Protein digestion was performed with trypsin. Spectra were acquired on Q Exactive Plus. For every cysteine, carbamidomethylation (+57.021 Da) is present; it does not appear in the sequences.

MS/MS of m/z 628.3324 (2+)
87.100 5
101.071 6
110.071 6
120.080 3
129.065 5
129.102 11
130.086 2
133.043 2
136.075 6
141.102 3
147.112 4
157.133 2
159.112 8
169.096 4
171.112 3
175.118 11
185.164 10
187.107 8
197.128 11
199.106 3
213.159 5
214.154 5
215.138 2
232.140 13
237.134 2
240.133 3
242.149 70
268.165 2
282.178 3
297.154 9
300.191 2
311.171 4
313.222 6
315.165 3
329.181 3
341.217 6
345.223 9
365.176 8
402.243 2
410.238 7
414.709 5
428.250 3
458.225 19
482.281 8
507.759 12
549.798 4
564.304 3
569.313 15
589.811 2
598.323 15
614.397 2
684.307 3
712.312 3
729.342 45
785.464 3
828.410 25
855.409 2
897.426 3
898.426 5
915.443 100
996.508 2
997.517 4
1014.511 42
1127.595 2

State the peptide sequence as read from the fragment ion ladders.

The precursor ion (m/z 628.3324, charge 2+) has a neutral mass of 1254.650 Da.

Start at 19.018 (water plus a proton) and follow the y series from the C-terminus:
y1 175.118: +156.100 = R
y2 232.140: +57.022 = G
y3 345.223: +113.083 = L/I
y4 482.281: +137.058 = H
y5 569.313: +87.032 = S
y6 729.342: +160.029 = C(+57.02)
y7 828.410: +99.068 = V
y8 915.443: +87.033 = S
y9 1014.511: +99.068 = V
y10 1127.595: +113.084 = L/I
Subtracting the last y ion from MH+: 128.06 = maybe Q, or A + G; order not shown

Starting from a proton (1.007), the b series reads from the N-terminus:
b(n) 129.065: +128.058 = maybe Q, or A + G; order not shown
b(n) 242.149: +113.084 = L/I
b(n) 341.217: +99.068 = V
b(n) 428.250: +87.033 = S

Together the steps give [128.058]LVSVCSHLGR, with each open stretch written as its mass. Leu and Ile weigh the same, so both are written L.

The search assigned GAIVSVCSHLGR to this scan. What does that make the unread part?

128.058: GA, 128.059 by calculation
Whole peptide: calculated 1254.650 Da, measured 1254.650.

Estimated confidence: 99%
Explained peaks: 101.071 [a2] | 110.071 [Imm-H] | 129.065 [b2] | 133.043 [Imm-C(cam)] | 159.112 [VS-CO internal] | 169.096 [VS-H2O internal] | 171.112 [LG internal] | 175.118 [y1] | 185.164 [IV-CO internal] | 187.107 [VS internal] | 213.159 [IV internal] | 214.154 [a3] | 232.140 [y2] | 242.149 [b3] | 282.178 [IVS-H2O internal] | 300.191 [IVS internal] | 313.222 [a4] | 341.217 [b4] | 345.223 [y3] | 365.176 [y6++] | 410.238 [b5-H2O] | 414.709 [y7++] | 428.250 [b5] | 458.225 [y8++] | 482.281 [y4] | 507.759 [y9++] | 564.304 [y10++] | 569.313 [y5] | 712.312 [y6-NH3] | 729.342 [y6] | 828.410 [y7] | 897.426 [y8-H2O] | 915.443 [y8] | 996.508 [y9-H2O] | 1014.511 [y9] | 1127.595 [y10]